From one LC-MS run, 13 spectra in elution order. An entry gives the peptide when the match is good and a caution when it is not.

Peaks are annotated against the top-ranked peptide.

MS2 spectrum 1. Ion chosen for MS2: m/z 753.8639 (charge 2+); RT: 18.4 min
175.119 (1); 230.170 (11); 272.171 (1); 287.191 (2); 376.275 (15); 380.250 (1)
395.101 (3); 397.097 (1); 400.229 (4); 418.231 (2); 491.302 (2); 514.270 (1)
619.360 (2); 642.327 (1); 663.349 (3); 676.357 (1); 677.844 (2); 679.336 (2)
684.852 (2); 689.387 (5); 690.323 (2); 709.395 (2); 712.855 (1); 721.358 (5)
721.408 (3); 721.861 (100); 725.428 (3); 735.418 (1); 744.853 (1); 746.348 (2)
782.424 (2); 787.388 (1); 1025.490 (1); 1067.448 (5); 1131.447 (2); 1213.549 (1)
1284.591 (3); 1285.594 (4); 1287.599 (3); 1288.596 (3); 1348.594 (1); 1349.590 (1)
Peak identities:
y1 +K(tmt) 376.275
y2 +D 491.302
y3 +Q 619.360
y4 +Y 782.424
b1 +(tmt)-G 287.191
b2 +M 418.231
b7 1131.447
y6-64 1025.490
b7-64 1067.448
precursor-64^2+ 721.861
precursor-18^2+ 744.853
tag ion 230.170
Possible identities:
1. (tmt)-GMM(ox)C(cam)YQDK(tmt) (confidence 0.90)

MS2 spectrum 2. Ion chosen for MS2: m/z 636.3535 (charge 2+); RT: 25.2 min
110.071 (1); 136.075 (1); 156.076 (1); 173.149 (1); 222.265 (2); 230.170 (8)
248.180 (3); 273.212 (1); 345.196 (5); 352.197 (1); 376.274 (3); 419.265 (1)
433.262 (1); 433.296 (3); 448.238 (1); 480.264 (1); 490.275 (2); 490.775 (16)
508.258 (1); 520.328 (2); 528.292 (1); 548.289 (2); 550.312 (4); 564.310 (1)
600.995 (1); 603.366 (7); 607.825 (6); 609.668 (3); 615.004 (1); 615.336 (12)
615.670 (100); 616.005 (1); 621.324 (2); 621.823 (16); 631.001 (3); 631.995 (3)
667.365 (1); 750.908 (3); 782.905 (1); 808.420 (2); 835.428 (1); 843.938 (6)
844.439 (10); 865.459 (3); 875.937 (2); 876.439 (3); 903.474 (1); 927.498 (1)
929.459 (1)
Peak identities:
y8 927.498
b1 +(tmt)-D 345.196
b2 +Y 508.258
b6 903.474
y3-17 352.197
a2 480.264
immonium Y 136.075
tag ion 230.170
Possible identities:
1. (tmt)-DYPGIQPPR (confidence 0.90)

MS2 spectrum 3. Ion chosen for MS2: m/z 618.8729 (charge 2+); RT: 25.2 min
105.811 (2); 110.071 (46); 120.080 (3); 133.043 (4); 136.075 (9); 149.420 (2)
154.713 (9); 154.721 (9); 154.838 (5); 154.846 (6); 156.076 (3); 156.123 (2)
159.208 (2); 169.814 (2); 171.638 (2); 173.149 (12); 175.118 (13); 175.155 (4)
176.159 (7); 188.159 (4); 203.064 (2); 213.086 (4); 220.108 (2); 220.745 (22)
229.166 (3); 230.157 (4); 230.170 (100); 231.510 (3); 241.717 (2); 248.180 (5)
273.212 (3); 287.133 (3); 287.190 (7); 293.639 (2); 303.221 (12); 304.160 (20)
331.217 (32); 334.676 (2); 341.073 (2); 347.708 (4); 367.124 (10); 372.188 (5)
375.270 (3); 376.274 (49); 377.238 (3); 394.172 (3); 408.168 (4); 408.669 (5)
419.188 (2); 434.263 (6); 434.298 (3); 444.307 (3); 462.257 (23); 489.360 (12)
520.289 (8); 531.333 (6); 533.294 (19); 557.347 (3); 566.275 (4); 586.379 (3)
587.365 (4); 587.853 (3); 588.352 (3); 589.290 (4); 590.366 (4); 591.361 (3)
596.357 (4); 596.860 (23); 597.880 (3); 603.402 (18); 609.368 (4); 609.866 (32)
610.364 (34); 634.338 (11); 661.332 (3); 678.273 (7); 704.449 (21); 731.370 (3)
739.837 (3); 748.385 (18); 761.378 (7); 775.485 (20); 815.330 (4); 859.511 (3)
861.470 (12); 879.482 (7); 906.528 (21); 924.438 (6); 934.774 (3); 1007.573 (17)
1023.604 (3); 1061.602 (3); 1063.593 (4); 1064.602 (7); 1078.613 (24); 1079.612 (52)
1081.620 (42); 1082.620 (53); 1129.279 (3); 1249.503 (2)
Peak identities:
y1 +K(tmt) 376.274
y2 +L 489.360
y3 +N 603.402
y4 +T 704.449
y5 +A 775.485
y6 +M 906.528
b1 +(tmt)-T 331.217
b2 +M 462.257
b3 +A 533.294
b4 +T 634.338
b5 +N 748.385
b6 +L 861.470
y3-17 586.379
a1 303.221
a2 434.263
precursor-18^2+ 609.866
precursor-17^2+ 610.364
internal ATN 287.133
tag ion 230.170
Possible identities:
1. (tmt)-TMATNLK(tmt) (confidence 0.99)

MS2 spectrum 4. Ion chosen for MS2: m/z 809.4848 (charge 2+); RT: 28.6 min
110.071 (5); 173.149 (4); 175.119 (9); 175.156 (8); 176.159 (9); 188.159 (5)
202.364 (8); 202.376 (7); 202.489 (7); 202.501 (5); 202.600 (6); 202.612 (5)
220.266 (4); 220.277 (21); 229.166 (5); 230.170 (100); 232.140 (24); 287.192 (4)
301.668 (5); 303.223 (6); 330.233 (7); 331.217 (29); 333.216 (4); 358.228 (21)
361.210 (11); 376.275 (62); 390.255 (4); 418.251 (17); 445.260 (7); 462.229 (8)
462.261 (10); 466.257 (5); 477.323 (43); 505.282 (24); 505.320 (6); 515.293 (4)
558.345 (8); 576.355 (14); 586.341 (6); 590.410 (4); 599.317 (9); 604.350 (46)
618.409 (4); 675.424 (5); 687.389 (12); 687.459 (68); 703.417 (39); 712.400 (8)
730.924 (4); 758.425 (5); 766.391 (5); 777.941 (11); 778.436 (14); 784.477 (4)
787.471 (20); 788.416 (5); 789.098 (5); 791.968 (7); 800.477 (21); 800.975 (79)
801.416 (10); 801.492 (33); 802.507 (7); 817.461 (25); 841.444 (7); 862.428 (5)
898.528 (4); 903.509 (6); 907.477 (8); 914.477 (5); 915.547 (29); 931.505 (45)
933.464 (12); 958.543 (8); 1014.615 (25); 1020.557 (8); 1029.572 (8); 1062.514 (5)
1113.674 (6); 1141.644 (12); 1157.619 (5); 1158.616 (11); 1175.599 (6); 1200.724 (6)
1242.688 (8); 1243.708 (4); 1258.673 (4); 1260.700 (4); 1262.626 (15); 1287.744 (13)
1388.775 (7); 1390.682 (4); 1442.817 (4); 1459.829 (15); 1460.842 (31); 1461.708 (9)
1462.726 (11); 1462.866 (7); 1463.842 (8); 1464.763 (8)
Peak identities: no assignments
Possible identities: unassigned
A peptide near this m/z would explain some peaks: (tmt)-QSLEASLAETEGR/2 at m/z 810.43, with y1 175.119, y2 232.140, b2 445.260, y4 462.229, b3 558.345, b4 687.389, b5 758.425, y8 862.428, y9 933.464, b7 958.543, b8 1029.572, b9 1158.616, y12 1262.626

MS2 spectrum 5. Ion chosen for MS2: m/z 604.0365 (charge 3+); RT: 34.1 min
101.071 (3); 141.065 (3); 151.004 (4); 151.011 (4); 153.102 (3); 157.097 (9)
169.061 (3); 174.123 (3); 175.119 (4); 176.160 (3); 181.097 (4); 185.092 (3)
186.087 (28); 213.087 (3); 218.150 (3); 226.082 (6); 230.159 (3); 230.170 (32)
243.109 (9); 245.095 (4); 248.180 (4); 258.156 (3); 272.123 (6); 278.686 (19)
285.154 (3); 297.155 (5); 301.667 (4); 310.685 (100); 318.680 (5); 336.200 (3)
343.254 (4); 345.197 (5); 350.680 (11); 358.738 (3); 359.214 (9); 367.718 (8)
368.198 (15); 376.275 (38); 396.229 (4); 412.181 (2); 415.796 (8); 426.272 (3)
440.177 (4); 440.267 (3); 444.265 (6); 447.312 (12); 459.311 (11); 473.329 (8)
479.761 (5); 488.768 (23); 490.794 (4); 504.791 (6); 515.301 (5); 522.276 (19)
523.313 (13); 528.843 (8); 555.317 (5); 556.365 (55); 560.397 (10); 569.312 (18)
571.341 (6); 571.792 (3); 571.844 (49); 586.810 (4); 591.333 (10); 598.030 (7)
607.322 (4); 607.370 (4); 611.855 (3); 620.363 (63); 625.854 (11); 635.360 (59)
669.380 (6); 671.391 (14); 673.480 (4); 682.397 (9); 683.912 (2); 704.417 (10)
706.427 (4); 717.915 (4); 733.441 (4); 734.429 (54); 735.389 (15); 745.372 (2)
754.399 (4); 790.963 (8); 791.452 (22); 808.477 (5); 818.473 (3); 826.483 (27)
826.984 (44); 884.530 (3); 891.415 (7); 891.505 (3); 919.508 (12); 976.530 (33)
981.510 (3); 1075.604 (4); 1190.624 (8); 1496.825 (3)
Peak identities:
y1 +K(tmt) 376.275
y2 +A 447.312
y3 +L 560.397
y4 +I 673.480
b1 +(tmt)-E 359.214
b2^2+ +K(tmt) 358.738
b3^2+ +Y 440.267
b4^2+ +E 504.791
b5^2+ +E 569.312
b6^2+ +I 625.854
b7^2+ +L 682.397
b8^2+ +A 717.915
precursor-18^3+ 598.030
tag ion 230.170
Possible identities:
1. (tmt)-EK(tmt)YEEILAK(tmt) (confidence 0.90)
Likely interfering peptide: (tmt)-EYLVGQGVDPM(ox)K(tmt)/3 at m/z 604.00, with b2 522.276, y2 523.313, y3 620.363, b3 635.360, b4 734.429, y4 735.389, b5 791.452, b6 919.508, b7 976.530, b8 1075.604, b9 1190.624

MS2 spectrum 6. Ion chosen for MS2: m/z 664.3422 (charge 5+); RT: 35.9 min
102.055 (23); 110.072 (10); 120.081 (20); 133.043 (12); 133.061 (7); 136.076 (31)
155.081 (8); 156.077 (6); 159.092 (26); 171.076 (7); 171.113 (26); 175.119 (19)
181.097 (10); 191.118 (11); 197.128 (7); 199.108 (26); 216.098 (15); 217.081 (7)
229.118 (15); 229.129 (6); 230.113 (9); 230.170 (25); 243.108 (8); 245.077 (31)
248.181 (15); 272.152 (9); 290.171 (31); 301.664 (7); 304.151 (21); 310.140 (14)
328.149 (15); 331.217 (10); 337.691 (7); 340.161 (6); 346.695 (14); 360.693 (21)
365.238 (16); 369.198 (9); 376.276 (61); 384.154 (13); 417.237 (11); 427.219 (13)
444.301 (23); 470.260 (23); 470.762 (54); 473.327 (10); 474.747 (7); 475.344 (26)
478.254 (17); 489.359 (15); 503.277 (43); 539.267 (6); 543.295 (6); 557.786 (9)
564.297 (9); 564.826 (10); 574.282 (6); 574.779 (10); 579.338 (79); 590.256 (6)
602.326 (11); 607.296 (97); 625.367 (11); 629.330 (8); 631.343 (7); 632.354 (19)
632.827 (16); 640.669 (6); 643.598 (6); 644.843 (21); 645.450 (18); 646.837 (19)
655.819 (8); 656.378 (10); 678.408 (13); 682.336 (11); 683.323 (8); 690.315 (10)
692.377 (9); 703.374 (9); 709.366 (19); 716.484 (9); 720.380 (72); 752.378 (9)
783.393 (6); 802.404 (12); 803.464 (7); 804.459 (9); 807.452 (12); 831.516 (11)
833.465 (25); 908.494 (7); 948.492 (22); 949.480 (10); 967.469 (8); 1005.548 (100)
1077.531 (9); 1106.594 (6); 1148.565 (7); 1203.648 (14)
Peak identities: no assignments
Possible identities: none found

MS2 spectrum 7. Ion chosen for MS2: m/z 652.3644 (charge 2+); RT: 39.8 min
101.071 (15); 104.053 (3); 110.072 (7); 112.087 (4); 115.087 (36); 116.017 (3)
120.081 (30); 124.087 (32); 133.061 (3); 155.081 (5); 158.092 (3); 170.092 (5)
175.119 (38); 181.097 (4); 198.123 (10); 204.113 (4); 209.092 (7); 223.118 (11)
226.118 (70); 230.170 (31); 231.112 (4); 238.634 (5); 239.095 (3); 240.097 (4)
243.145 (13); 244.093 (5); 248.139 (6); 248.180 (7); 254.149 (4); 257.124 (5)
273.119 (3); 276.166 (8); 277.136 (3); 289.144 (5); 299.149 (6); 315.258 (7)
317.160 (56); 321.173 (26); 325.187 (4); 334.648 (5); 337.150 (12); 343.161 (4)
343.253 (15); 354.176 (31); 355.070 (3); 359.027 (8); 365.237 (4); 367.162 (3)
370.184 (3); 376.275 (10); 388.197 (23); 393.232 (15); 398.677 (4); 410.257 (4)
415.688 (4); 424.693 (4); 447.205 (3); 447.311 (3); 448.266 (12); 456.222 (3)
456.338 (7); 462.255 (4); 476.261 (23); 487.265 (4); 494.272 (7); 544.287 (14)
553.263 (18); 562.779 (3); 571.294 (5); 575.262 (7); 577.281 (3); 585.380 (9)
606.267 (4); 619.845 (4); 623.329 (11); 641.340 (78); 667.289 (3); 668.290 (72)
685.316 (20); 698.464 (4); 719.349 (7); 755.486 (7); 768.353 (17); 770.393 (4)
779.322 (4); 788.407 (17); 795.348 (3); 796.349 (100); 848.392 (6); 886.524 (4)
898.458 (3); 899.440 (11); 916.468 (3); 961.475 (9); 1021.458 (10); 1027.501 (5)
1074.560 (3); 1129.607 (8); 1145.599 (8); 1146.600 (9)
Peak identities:
y1 +R 175.119
y5 606.267
y6 +L 719.349
y7 +E 848.392
y8 +I 961.475
b1 +(tmt)-L 343.253
b2 +I 456.338
b3 +E 585.380
b4 +L 698.464
b5 +G 755.486
b6 +M 886.524
b8 +QD 1129.607
y1-17 158.092
y2-17 273.119
a1 315.258
immonium Q 101.071
immonium M 104.053
immonium R-17 112.087
tag ion 230.170
Possible identities:
1. (tmt)-LIELGMQDR (confidence 0.90)

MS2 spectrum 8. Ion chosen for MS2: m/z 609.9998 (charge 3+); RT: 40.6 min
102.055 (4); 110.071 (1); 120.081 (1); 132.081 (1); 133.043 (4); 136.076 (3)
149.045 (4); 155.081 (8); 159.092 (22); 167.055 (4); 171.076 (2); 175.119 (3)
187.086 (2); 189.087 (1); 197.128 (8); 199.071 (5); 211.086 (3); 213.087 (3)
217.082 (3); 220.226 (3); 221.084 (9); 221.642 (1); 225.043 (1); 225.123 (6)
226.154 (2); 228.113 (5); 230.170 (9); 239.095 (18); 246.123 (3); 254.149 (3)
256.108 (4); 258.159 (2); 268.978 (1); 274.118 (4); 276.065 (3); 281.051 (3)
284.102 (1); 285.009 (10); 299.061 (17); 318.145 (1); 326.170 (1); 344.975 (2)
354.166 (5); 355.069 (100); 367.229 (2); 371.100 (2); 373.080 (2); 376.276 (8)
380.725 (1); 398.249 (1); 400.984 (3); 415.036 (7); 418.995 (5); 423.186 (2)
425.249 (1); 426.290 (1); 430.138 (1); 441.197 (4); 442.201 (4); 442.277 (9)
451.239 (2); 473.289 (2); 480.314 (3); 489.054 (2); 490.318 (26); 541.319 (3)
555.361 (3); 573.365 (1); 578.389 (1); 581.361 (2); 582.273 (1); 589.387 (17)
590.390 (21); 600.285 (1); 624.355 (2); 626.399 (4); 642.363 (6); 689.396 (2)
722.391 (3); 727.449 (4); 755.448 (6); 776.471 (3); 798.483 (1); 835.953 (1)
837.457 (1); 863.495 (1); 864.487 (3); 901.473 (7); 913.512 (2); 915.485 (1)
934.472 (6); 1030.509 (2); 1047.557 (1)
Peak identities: no assignments
Possible identities: not identified

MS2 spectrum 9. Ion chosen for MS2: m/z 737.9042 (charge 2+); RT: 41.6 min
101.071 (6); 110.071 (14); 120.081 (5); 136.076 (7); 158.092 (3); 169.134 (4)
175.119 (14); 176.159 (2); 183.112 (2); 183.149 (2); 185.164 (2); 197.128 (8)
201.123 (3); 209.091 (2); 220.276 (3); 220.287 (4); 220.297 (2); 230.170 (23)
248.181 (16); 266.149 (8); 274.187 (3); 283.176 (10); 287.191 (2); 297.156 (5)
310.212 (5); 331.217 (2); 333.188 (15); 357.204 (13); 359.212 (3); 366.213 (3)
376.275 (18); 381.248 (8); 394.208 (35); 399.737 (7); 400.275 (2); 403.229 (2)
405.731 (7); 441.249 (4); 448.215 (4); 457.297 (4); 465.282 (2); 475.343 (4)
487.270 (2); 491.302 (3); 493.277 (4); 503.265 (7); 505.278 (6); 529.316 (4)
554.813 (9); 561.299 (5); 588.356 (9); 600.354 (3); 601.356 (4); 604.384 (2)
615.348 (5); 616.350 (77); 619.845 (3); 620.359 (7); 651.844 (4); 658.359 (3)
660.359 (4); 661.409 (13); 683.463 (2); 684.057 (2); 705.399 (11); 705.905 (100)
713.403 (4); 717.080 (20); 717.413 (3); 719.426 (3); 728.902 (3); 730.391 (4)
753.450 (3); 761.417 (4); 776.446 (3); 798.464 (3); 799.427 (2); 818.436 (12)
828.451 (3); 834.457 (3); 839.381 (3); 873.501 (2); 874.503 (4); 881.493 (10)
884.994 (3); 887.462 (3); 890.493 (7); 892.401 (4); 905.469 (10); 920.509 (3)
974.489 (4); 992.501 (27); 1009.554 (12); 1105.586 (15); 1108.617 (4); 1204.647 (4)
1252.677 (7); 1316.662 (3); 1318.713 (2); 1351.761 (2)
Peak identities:
y1 +K(tmt) 376.275
b1 +(tmt)-G 287.191
b2 +I 400.275
b3 +E 529.316
b4 +E 658.359
y4-64 753.450
precursor-64^2+ 705.905
precursor-18^2+ 728.902
immonium F 120.081
tag ion 230.170
Possible identities:
1. (tmt)-GIEEM(ox)FFK(tmt) (confidence 0.40)
Likely interfering peptide: (tmt)-ESGLPPAQVISSGTVLDSAR/3 at m/z 738.41, with y1 175.119, y3 333.188, y4 448.215, b3 503.265, y5 561.299, b4 616.350, b5 713.403, y7 761.417, y8 818.436, b7 881.493, y9 905.469, y10 992.501, b8 1009.554, y11 1105.586, b9 1108.617, y12 1204.647

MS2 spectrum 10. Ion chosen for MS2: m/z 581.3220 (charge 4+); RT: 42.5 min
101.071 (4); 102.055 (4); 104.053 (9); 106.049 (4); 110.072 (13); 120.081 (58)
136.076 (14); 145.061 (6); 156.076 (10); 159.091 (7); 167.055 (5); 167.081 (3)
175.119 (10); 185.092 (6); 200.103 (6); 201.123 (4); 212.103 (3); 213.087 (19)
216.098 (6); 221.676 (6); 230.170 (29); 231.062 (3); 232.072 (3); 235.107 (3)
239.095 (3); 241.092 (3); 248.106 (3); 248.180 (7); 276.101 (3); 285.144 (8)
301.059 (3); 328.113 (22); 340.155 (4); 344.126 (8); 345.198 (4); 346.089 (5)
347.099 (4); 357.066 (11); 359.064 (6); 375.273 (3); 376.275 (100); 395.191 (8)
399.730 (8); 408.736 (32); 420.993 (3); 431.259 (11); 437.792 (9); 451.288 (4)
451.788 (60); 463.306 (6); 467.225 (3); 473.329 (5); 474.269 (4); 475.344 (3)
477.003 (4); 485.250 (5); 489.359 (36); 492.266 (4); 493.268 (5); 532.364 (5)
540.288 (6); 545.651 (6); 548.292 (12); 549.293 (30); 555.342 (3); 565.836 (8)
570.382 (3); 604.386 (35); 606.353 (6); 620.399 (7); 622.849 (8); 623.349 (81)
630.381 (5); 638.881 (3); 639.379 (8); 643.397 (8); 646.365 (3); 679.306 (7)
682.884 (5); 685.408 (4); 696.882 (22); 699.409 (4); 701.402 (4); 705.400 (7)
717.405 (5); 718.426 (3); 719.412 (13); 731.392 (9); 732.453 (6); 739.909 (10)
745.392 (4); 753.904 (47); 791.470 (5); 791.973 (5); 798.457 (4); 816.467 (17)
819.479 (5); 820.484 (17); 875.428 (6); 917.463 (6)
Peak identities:
y1 +K(tmt) 376.275
y2 +I 489.359
y3 +D 604.386
y4 +D 719.412
y5 +P 816.467
y5^2+ 408.736
b1 +(tmt)-D 345.198
b4^2+ +LSK(tmt) 451.788
b6^2+ +PM 565.836
b7^2+ +D 623.349
b8^2+ +F 696.882
b9^2+ +N 753.904
b12^2+ +PDD 917.463
y4-18 701.402
y5-18 798.457
y5-18^2+ 399.730
b9-17^2+ 745.392
internal PD-28 185.092
internal LS 201.123
internal NP 212.103
internal PD 213.087
internal DD 231.062
internal PDD 328.113
internal PMD 344.126
immonium M 104.053
immonium F 120.081
tag ion 230.170
Possible identities:
1. (tmt)-DLSK(tmt)PMDFNPDDIK(tmt) (confidence 0.99)

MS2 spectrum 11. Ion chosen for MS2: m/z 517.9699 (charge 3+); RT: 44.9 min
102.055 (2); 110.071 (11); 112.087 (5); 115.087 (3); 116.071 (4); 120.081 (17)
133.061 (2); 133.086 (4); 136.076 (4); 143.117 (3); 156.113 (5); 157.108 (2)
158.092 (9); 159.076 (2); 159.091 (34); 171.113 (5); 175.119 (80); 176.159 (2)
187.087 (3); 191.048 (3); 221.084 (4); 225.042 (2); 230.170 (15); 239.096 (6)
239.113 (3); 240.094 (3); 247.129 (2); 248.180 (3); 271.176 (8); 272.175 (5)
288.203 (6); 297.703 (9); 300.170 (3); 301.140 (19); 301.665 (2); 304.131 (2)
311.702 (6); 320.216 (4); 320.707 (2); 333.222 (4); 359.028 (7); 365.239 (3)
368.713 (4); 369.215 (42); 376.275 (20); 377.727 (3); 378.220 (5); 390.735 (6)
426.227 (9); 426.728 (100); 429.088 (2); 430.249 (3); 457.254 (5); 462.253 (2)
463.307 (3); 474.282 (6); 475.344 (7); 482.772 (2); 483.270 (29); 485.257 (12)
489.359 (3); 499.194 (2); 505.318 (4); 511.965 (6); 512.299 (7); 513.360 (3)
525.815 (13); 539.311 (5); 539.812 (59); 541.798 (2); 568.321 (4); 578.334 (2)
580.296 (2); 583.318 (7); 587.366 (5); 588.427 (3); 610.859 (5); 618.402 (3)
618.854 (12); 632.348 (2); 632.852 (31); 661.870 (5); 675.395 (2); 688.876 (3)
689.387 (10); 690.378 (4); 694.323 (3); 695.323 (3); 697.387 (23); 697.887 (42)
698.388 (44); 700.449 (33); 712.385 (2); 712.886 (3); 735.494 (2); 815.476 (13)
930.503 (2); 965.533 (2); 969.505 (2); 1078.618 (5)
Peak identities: no assignments
Possible identities: not identified

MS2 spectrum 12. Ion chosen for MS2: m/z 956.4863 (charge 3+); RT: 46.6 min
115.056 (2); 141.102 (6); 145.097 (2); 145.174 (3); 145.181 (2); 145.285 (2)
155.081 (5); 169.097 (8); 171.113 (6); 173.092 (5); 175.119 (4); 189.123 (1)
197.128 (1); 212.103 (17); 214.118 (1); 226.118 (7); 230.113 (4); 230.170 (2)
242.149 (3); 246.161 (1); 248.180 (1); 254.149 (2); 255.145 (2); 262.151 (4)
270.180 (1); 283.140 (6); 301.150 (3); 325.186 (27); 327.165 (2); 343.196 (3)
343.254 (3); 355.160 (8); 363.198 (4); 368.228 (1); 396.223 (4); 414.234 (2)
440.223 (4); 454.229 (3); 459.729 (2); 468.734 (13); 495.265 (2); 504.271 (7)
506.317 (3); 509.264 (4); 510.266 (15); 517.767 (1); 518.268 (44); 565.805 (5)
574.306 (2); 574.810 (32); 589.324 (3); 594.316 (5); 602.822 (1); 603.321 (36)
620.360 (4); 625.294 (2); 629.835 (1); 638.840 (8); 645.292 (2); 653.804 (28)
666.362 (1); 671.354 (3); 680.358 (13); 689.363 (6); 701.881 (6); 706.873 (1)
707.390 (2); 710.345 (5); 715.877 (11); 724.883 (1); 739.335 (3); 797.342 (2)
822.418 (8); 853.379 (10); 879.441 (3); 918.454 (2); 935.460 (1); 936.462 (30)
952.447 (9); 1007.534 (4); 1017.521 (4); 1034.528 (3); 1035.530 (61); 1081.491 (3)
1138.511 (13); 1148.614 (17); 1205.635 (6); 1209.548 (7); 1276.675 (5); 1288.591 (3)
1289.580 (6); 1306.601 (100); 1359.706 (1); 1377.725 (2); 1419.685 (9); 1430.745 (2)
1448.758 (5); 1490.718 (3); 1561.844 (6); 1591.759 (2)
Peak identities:
y1 +R 175.119
y2 +S 262.151
y3 +T 363.198
y4 +F 510.266
y5 +D 625.294
y6 +N 739.335
y7 +N 853.379
y8 +V 952.447
y9 +E 1081.491
y10 +G 1138.511
y11 +A 1209.548
y12 +P 1306.601
y12^2+ 653.804
y13 +L 1419.685
y13^2+ 710.345
y14 +A 1490.718
y15 +T 1591.759
b1 +(tmt)-L 343.254
b2 +Y 506.317
b3 +N 620.360
b4 +S 707.390
b5 +D 822.418
b6 +G 879.441
b7 +G 936.462
b8 +V 1035.530
b9 +L 1148.614
b10 +G 1205.635
b11 +A 1276.675
b12 +T 1377.725
b13 +A 1448.758
b14 +L 1561.844
y12-18 1288.591
y12-17 1289.580
y12-17^2+ 645.292
b7-18 918.454
b8-18 1017.521
b12-18 1359.706
b13-18 1430.745
a8 1007.534
internal PA-28 141.102
internal AT-28 145.097
internal AT-18 155.081
internal PA 169.097
internal LG 171.113
internal AT 173.092
internal GAT-18 212.103
internal VN 214.118
internal PAG 226.118
internal GAT 230.113
internal LGA 242.149
internal GVL 270.180
internal GATA 301.150
internal LGAT 343.196
internal PAGE 355.160
internal PAGEV 454.229
tag ion 230.170
Possible identities:
1. (tmt)-LYNSDGGVLGATALPAGEVNNDFTSR (confidence 0.99)

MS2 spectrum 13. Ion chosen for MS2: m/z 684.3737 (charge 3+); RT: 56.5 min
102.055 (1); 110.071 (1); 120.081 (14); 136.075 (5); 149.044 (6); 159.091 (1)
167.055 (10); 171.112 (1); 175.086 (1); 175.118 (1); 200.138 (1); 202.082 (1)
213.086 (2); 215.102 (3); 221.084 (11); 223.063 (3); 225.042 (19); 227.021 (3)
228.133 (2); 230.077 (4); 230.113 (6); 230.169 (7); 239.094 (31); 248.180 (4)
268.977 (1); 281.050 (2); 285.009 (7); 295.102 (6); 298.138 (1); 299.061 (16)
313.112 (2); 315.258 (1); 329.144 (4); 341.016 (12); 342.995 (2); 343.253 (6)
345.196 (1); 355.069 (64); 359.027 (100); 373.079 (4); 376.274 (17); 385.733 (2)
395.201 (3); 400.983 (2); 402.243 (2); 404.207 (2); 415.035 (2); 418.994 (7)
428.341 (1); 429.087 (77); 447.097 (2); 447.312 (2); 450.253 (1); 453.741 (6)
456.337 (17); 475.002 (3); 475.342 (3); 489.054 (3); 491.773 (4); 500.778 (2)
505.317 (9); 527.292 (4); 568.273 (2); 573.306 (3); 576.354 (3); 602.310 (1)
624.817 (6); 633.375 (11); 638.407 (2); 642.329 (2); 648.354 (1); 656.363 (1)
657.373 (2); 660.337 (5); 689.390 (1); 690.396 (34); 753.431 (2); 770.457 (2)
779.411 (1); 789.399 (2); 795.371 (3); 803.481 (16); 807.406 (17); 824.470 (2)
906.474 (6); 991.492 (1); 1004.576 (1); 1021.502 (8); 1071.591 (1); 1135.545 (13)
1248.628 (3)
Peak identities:
y1 +K(tmt) 376.274
y2 +E 505.317
y3 +A 576.354
y4 +G 633.375
y5 +G 690.396
y6 +I 803.481
y6^2+ 402.243
b1 +(tmt)-D 345.196
b3 +ID 573.306
b4 +S 660.337
b5 +F 807.406
b6 +V 906.474
b7 +D 1021.502
b8 +N 1135.545
b9 +I 1248.628
b4-18 642.329
b5-18 789.399
a5 779.411
internal IGG 228.133
internal VDN 329.144
immonium E 102.055
immonium F 120.081
tag ion 230.169
Possible identities:
1. (tmt)-DIDSFVDNIIGGAEK(tmt) (confidence 0.99)

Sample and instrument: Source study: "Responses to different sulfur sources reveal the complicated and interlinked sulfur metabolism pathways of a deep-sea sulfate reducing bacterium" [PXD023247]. Sample from Oceanidesulfovibrio marinus. Sample details: run type: fraction series; strain: CS1; material: cells. Protease used: trypsin. The measurements used Q Exactive Plus as the mass spectrometer and HCD for fragmentation.